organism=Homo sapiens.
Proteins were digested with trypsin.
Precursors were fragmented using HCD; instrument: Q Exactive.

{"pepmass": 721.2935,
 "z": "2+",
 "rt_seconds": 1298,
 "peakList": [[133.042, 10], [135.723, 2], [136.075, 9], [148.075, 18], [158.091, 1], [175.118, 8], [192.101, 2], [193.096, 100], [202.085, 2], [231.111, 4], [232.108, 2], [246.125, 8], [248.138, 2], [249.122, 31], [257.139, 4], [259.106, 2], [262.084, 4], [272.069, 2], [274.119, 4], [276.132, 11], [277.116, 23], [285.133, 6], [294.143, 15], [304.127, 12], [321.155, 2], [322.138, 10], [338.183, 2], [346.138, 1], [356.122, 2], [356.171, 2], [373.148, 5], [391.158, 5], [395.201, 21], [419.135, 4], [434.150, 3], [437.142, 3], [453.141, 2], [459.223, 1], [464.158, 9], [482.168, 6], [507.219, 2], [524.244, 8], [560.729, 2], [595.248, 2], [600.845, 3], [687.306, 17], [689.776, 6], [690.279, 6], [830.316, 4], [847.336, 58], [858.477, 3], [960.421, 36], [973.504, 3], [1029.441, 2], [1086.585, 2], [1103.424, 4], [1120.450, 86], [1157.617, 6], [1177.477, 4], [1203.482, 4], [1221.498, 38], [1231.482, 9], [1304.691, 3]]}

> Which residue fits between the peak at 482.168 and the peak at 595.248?
The peaks are 113.080 apart, matching leucine or isoleucine (L/I) with residue mass 113.084.

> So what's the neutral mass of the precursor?
1440.572 Da, obtained as 2 × (m/z − 1.00728).

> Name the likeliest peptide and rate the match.
* [Carbamidomethyl]-YTC[Carbamidomethyl]IC[Carbamidomethyl]YEGYR 85%

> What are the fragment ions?
y1 (175.12); y2 (338.18); y3 (395.20); y4 (524.24); y5 (687.31); y6 (847.34); y7 (960.42); y8 (1120.45); y8++ (560.73); y9 (1221.50); b2 (322.14); b3 (482.17); b4 (595.25); y1-NH3 (158.09); y2-NH3 (321.16); y4-NH3 (507.22); y6-NH3 (830.32); y8-NH3 (1103.42); y9-H2O (1203.48); b2-H2O (304.13); b3-H2O (464.16); a1 (193.10); a2 (294.14); int C[Carbamidomethyl]I-CO (246.13); int TC[Carbamidomethyl] (262.08); int C[Carbamidomethyl]I (274.12); int C[Carbamidomethyl]IC[Carbamidomethyl] (434.15); int C[Carbamidomethyl]YE (453.14); C(cam) immonium (133.04); Y immonium (136.08)